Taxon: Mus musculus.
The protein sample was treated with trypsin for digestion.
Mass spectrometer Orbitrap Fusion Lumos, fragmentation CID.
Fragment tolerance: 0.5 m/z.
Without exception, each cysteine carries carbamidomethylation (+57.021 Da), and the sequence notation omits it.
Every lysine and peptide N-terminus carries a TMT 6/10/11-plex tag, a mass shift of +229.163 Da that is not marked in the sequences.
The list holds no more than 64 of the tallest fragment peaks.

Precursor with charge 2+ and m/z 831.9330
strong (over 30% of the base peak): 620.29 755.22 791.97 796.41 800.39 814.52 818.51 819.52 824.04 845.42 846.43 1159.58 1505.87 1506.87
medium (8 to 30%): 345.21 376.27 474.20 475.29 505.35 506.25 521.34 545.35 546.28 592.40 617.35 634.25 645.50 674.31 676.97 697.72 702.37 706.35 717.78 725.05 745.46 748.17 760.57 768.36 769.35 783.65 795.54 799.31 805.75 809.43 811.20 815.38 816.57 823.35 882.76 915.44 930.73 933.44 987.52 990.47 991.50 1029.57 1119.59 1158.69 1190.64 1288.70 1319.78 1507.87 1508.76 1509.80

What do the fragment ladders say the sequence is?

The precursor sits at m/z 831.9330 with charge 2+, so the neutral mass is 1661.851 Da.

y series read C-terminus first; origin at water plus a proton (19.018):
y1 376.27: +357.25 = K(+229.16)
y2 505.35: +129.08 = E
y3 634.25: +128.90 = E
y5 818.51: +184.26 = possibly A + L/I, or P + S
y6 933.44: +114.93 = D
y7 990.47: +57.03 = G
End of the y ladder to MH+: 672.39 = a gap that this step does not resolve

The b ladder begins at 1.007 (a proton) and is read from the N-terminus:
b1 345.21: +344.20 = D with the terminal +229.16
b2 474.20: +128.99 = E
b3 545.35: +71.15 = A
b 845.42: +300.07 = possibly H + Y, or N + W
b 1029.57: +184.15 = possibly A + L/I, or P + S
b 1158.69: +129.12 = E
Gap between the last b ion and the whole peptide (MH+, less water): 486.16 = possibly E + K(+229.16)

Given the precursor mass, the b ion at 545.35 and the y ion at 990.47 break bonds that are 128.05 apart: Q

From these steps alone: DEAQGD(184.15 Da)EEK.

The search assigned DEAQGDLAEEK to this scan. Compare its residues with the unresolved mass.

184.15 = LA (calculated 184.121)
Its calculated mass is 1661.851 Da, and the precursor gives 1661.851.

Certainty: 99%
Ion assignments: b6 845.42, y5 818.51, b1 345.21, b3 545.35, y2 505.35, y6 933.44, b2 474.20, y1 376.27, y3 634.25, y7 990.47, y3-NH3 617.35, b9 1158.69, b8 1029.57, a5 702.37